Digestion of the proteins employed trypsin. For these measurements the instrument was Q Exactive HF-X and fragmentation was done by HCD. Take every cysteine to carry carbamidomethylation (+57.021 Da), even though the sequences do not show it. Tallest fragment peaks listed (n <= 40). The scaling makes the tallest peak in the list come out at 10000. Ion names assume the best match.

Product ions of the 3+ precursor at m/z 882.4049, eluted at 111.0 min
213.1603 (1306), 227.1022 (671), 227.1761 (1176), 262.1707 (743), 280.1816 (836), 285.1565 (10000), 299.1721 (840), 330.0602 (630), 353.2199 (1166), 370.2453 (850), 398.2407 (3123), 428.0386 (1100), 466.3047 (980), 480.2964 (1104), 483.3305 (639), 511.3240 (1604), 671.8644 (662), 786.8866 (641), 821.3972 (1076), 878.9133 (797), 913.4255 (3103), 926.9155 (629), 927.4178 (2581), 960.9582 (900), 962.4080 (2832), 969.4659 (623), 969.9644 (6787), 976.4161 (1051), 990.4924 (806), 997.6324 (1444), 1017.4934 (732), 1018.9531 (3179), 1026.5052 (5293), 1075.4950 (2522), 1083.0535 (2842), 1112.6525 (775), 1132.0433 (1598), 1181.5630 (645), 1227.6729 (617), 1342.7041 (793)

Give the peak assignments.
y2+ (280.1816); y4+ (480.2964); y8+ (997.6324); y9+ (1112.6525); y10+ (1227.6729); y11+ (1342.7041); y11++ (671.8644); y13++ (786.8866); b3+ (285.1565); b4+ (398.2407); b5+ (511.3240); y2-H2O+ (262.1707); y14-H3PO4++ (821.3972); y15-H3PO4++ (878.9133); y16-H3PO4++ (962.4080); y17-H3PO4++ (1018.9531); y18-H3PO4++ (1075.4950); y19-H3PO4++ (1132.0433); y20-H3PO4++ (1181.5630); a4+ (370.2453); a5+ (483.3305); internal-VI (213.1603); internal-II (227.1761)

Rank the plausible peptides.
GQVIIIS[Phospho]DS[Phospho]DDDDDER[Label:13C(6)]ILSLEK[Label:2H(4)] - 99%